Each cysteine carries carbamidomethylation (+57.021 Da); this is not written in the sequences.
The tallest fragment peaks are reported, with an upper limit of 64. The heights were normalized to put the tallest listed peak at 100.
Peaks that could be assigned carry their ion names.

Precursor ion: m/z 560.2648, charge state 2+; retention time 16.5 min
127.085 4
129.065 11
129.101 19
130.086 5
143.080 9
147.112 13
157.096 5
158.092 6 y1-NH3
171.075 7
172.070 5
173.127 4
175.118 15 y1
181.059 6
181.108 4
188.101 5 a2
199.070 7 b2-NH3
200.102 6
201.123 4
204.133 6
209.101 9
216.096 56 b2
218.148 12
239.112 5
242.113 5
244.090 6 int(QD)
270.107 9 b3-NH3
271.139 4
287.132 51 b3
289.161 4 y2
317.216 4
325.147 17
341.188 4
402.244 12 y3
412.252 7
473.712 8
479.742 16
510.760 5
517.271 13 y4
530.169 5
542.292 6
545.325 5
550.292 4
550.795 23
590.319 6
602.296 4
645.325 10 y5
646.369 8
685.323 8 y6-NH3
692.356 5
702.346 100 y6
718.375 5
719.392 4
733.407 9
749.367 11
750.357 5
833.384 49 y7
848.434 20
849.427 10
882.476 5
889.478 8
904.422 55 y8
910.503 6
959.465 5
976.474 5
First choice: TNAMGQDLNR, high
Modifications: none; Formula: C43H74N16O17S; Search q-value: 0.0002; Measured neutral mass: 1118.515 Da

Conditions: The protease here was trypsin. Which instrument and fragmentation? Orbitrap Exploris 480 and HCD.